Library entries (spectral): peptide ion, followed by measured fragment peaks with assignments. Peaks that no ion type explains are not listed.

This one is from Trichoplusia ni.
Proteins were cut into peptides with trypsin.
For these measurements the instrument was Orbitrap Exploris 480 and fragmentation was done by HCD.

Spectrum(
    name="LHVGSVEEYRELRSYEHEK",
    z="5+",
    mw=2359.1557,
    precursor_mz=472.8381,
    mz=[129.102, 130.086, 136.076, 147.113, 207.112, 209.139, 223.155, 237.135, 251.150, 258.144, 276.155, 350.218, 354.517, 381.187, 407.240, 413.215, 450.221, 450.422, 466.277, 476.261, 494.272, 503.920, 531.271, 546.934, 589.948, 622.970, 651.980, 652.315, 670.989],
    intensity=[34, 17, 56, 23, 24, 14, 16, 12, 63, 16, 9, 14, 13, 11, 6, 6, 15, 18, 8, 18, 23, 11, 19, 18, 100, 20, 8, 12, 45],
    assignment=["y1-H2O", "y1-NH3", "imm(Y)", "y1", "y3^2+", "HV-CO internal", "a2", "HV internal", "b2", "y2-H2O", "y2", "b3", "y8^3+", "HVGS internal", "b4", "y3", "y18^5+", "y18^5+ iso1", "a5", "b5-H2O", "b5", "y11^3+", "y8^2+", "y12^3+", "y13^3+", "y14^3+", "y15^3+", "y15^3+ iso1", "y16^3+"]
)
Probability: 99%

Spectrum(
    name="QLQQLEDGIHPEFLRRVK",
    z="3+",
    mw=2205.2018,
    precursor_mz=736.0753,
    mz=[120.081, 147.113, 173.056, 214.155, 224.140, 225.124, 242.151, 257.125, 353.182, 370.210, 481.242, 522.821, 591.350, 676.402, 730.073, 733.916, 798.438, 846.464, 854.978, 910.495, 919.007, 974.033, 974.527, 983.038],
    intensity=[25, 12, 8, 39, 33, 15, 24, 13, 42, 23, 19, 29, 19, 100, 63, 49, 66, 17, 73, 49, 72, 13, 40, 84],
    assignment=["imm(F)", "y1", "DG internal", "a2", "b2-H2O", "b2-NH3", "b2", "QQ internal", "b3-NH3", "b3", "b4-NH3", "y8^2+", "y9^2+", "y11^2+", "parent-H2O^3+", "y12^2+", "y13^2+", "y14-NH3^2+", "y14^2+", "y15-NH3^2+", "y15^2+", "y16-H2O^2+", "y16-NH3^2+", "y16^2+"]
)
Probability: 99%

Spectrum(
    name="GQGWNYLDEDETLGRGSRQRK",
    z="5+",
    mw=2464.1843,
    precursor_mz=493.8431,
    mz=[129.102, 130.086, 136.076, 147.113, 159.091, 169.061, 186.087, 216.113, 217.082, 229.118, 244.108, 245.076, 358.150, 386.898, 429.912, 464.264, 468.254, 511.269, 520.807, 526.204, 543.230, 549.612, 571.332, 587.306, 635.852, 641.661, 679.675, 689.268, 693.365, 706.293, 757.890, 815.401, 823.913],
    intensity=[4, 3, 56, 6, 6, 7, 9, 6, 10, 3, 8, 6, 4, 5, 16, 4, 15, 30, 3, 6, 7, 100, 6, 31, 5, 5, 5, 8, 10, 8, 3, 6, 4],
    assignment=["y1-H2O", "y1-NH3", "imm(Y)", "y1", "imm(W)", "b2-NH3", "b2", "GW-CO internal", "DE-CO internal", "LD internal", "GW internal", "DE internal", "GWN internal", "y10^3+", "y11^3+", "y8-NH3^2+", "y12^3+", "y13^3+", "y9-NH3^2+", "b5-NH3", "b5", "y14^3+", "y10-NH3^2+", "y15^3+", "y11-NH3^2+", "y16^3+", "y17^3+", "b6-NH3", "y12-NH3^2+", "b6", "y13-NH3^2+", "y14-NH3^2+", "y14^2+"]
)
Probability: 99%